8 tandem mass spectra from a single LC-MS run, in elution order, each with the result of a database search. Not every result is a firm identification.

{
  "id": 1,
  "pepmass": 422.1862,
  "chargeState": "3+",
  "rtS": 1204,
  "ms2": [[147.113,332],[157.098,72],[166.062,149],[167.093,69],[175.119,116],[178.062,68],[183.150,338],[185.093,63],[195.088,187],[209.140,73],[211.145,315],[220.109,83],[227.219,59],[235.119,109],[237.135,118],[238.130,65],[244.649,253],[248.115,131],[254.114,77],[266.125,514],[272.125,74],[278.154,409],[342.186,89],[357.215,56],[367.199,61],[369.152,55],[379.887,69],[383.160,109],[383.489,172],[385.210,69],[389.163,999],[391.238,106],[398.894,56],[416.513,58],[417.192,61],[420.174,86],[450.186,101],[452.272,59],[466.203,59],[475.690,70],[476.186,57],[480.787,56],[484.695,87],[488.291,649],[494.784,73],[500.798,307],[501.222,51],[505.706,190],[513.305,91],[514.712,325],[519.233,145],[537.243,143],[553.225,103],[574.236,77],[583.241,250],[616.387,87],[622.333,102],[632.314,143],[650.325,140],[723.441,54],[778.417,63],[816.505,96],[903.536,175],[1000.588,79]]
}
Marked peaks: none made
ID: unassigned
Observed mass: 1263.537 Da

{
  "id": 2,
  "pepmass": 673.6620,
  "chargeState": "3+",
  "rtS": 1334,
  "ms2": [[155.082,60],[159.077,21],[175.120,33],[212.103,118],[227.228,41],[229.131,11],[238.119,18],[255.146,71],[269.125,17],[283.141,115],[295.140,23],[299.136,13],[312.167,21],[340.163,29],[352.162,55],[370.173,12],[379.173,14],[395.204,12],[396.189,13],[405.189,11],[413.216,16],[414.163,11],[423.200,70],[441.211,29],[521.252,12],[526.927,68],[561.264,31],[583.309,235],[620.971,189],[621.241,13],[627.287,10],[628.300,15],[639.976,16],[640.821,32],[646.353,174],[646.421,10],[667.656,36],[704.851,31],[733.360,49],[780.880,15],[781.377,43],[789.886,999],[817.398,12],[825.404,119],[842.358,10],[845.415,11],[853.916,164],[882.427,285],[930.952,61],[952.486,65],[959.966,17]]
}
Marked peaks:
mz,ion
789.886,y16++
882.427,y19++
583.309,y12++
620.971,y20+++
853.916,y18++
825.404,y17++
212.103,int. GPG
283.141,int. PGGA
423.200,b6-H2O+
952.486,y10+
930.952,y20++
155.082,int. GP
352.162,b5-H2O+
733.360,y15++
781.377,y16-NH3++
667.656,p-H2O+++
175.120,y1+
640.821,y13++
704.851,y14++
441.211,b6+
295.140,b4-H2O+
159.077,b2+
238.119,b3-H2O+
269.125,int. GPGG
639.976,y21+++
413.216,a6+
780.880,y16-H2O++
396.189,int. PGGAP[Oxidation]
299.136,int. P[Oxidation]GQ
370.173,b5+
229.131,y2-NH3+
414.163,int. P[Oxidation]GQD
627.287,int. P[Oxidation]GQDGR
ID: TGPGGAP[Oxidation]GQDGRP[Oxidation]GP[Oxidation]P[Oxidation]GPVGAR
Reliability: very low, 35%
Alternatives: TGPGGAP[Oxidation]GQDGRP[Oxidation]GPP[Oxidation]GP[Oxidation]VGAR (very low, 35%); none of these (very low, 30%)
Observed mass: 2017.964 Da

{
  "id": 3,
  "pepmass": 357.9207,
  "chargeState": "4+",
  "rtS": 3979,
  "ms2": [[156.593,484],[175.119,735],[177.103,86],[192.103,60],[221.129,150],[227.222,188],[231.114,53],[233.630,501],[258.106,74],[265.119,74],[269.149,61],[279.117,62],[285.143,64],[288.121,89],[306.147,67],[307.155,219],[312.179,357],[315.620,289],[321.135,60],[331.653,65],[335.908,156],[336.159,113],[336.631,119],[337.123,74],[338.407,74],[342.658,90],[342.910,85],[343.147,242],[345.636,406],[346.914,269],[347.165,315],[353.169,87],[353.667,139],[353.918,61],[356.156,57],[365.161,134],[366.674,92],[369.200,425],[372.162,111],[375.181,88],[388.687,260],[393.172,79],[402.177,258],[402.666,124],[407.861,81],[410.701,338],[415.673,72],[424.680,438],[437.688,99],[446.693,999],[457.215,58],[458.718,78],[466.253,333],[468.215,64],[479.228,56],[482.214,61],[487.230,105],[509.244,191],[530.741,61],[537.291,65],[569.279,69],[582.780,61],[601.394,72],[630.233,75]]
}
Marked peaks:
mz,ion
175.119,y1+
233.630,y4++
156.593,y2++
369.200,y3+
345.636,y6++
312.179,y2+
466.253,y4+
402.177,y7++
509.244,y9++
353.667,p-NH3++++
336.631,y6-H2O++
393.172,y7-H2O++
458.718,y8++
265.119,b2+
337.123,y6-NH3++
306.147,y8+++
537.291,y5+
353.918,p-NH3++++ iso1
582.780,y10++
269.149,y5++
ID: YTFTIIDAPGHR with a calcium ion in place of two protons (+37.947 Da); the site is not settled
Reliability: fairly high, 90%
Protein's organism: Danio rerio | Observed mass: 1427.654 Da

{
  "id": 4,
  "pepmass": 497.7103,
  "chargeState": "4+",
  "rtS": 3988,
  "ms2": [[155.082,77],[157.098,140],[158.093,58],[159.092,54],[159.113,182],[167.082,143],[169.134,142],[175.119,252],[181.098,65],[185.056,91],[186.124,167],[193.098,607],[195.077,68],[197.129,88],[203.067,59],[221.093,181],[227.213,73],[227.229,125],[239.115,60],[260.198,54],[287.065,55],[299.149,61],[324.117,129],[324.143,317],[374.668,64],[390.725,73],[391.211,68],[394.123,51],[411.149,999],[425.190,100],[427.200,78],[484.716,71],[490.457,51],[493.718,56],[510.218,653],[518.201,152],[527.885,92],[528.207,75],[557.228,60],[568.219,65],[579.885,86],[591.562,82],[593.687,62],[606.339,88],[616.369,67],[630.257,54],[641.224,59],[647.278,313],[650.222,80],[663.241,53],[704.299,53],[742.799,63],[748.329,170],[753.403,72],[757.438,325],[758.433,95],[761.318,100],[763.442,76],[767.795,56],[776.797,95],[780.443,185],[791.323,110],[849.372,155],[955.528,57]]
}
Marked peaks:
mz,ion
411.149,y3+
510.218,y4+
193.098,int. GY-CO
324.143,y5++
647.278,y5+
175.119,y1+
221.093,int. GY
748.329,y6+
849.372,y7+
169.134,int. PV-CO
157.098,b2+
324.117,y2+
791.323,y13++
425.190,y7++
527.885,y13+++
197.129,int. PV
484.716,y8-H2O++
568.219,y9++
374.668,y6++
742.799,y12++
239.115,int. HT
158.093,y1-NH3+
493.718,y8++
287.065,int. C[+45.9877]H
630.257,y16+++
394.123,y3-NH3+
ID: VGYSPVLDC[Methylthio]HTTHVSC[Methylthio]R plus a sodium ion in place of a proton (+21.982 Da), site not determined
Reliability: low, 40%
Alternatives: none of these (low, 60%)
Observed mass: 1986.812 Da

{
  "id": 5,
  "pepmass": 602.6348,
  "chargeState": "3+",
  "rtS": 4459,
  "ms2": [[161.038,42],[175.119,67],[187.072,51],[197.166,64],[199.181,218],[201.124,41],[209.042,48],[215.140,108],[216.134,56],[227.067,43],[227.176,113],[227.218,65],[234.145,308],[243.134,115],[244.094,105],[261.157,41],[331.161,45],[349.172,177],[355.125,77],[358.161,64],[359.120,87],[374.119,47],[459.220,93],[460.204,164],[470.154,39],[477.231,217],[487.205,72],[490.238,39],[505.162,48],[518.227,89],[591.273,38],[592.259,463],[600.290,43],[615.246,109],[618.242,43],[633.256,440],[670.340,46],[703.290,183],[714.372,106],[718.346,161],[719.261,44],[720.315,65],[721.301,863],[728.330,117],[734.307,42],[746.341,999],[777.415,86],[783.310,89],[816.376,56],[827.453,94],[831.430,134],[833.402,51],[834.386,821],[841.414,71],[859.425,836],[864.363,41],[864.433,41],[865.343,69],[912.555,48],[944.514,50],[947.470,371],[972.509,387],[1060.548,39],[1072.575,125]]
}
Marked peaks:
mz,ion
746.341,b6+
721.301,y6+
859.425,b7+
834.386,y7+
592.259,y5+
633.256,b5+
972.509,b8+
947.470,y8+
234.145,y2+
199.181,int. IL-CO
477.231,y4+
703.290,y6-H2O+
349.172,y3+
460.204,y4-NH3+
718.346,a6+
831.430,a7+
728.330,b6-H2O+
243.134,int. LE
227.176,int. IL
615.246,b5-H2O+
215.140,int. LE-CO
244.094,int. DQ
459.220,y4-H2O+
518.227,b4+
359.120,int. DQN[Deamidated]
487.205,int. EEDI
841.414,b7-H2O+
358.161,int. EDI
216.134,y2-H2O+
816.376,y7-H2O+
944.514,a8+
505.162,int. MEED
374.119,int. EED
331.161,y3-H2O+
1060.548,y9+
ID: KMEEDILLLEDQN[Deamidated]SK
Reliability: high, 98%
Modified residues: deamidation on N13 | Calculated mass: 1804.8764 Da | Protein's organism: Danio rerio | Observed mass: 1804.883 Da | Order not fixed by the main ion series: K1-E4, S14-K15

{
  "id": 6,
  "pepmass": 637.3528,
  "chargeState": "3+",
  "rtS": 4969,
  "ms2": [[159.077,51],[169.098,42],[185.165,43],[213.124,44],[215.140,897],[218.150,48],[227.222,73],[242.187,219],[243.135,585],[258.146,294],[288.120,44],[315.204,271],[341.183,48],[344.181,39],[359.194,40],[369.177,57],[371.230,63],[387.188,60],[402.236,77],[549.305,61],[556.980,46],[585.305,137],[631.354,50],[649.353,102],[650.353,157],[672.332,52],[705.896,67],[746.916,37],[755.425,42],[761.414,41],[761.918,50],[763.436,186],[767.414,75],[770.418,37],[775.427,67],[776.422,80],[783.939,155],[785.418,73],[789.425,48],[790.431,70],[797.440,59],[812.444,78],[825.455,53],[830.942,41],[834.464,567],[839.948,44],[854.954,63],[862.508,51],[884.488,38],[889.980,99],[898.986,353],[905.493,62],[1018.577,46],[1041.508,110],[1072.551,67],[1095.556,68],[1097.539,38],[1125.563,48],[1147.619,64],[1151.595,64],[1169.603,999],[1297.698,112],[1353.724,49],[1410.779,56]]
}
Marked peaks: none made
ID: no confident match
Observed mass: 1909.037 Da

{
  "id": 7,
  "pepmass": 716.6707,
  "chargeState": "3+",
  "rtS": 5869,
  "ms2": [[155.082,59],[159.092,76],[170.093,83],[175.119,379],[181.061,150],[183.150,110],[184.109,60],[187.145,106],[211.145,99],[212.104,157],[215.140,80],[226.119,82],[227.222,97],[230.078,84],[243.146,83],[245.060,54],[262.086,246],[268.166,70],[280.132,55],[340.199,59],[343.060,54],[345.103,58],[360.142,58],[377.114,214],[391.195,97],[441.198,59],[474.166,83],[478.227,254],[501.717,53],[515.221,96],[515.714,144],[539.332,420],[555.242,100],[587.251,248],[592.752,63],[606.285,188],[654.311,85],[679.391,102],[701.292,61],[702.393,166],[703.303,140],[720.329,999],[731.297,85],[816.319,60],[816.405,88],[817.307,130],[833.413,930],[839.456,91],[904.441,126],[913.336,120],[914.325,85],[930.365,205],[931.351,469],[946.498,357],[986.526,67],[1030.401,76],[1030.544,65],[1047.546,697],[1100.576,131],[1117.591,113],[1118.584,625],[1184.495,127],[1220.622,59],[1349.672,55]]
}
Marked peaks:
mz,ion
720.329,y6+
833.413,y7+
1047.546,y9+
1118.584,y10+
931.351,b8+
175.119,y1+
946.498,y8+
478.227,y4+
587.251,b5+
262.086,b2+
377.114,b3+
606.285,y5+
703.303,y6-NH3+
1100.576,y10-H2O+
1184.495,b11-H2O+
913.336,b8-H2O+
183.150,int. PL-CO
187.145,int. TL-CO
555.242,int. PLNDN[Deamidated]
211.145,int. PL
391.195,y3+
654.311,int. PLNDN[Deamidated]V
914.325,b8-NH3+
230.078,int. ND
474.166,b4+
215.140,int. TL
701.292,b6+
816.319,b7+
345.103,int. NDN[Deamidated]
245.060,b2-NH3+
ID: NM[Oxidation]DPLNDN[Deamidated]VATLLNQSTDR
Reliability: low, 55%
Alternatives: NM[Oxidation]DPLN[Deamidated]DNVATLLNQSTDR (very low, 30%); none of these (very low, 15%)
Protein's organism: Danio rerio | Observed mass: 2146.990 Da

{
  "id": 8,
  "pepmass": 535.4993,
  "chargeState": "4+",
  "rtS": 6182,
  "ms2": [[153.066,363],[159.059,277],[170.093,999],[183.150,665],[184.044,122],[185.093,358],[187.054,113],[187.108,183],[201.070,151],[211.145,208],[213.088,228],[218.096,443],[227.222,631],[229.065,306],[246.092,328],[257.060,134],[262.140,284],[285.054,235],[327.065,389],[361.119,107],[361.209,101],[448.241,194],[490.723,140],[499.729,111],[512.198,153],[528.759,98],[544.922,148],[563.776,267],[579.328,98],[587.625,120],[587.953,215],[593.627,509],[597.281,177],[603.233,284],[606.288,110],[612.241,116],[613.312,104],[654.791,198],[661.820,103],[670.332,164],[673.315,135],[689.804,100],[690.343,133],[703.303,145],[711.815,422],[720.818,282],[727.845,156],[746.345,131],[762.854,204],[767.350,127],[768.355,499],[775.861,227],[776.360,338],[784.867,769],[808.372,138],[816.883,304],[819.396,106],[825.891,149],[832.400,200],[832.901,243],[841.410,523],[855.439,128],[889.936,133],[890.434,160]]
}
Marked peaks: none made
ID: none found
Observed mass: 2137.968 Da

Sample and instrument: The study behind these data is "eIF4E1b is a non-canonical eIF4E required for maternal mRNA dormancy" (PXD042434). The specimen is from Danio rerio. The study asks how the germline-specific cap-binding protein eIF4E1b stores and represses maternal mRNAs in zebrafish. Interaction partners were identified by anti-GFP immunoprecipitation with mass spectrometry from oocytes and embryos expressing GFP-tagged eIF4E1b or eIF4E1c, with wild-type lysates as bead controls. TMT proteomics of embryo stages and proteomics of mutant gonads were also performed. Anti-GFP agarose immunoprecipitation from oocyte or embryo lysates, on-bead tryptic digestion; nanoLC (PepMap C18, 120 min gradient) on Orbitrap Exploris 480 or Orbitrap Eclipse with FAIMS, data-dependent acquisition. Digestion: trypsin. Fragmented using HCD.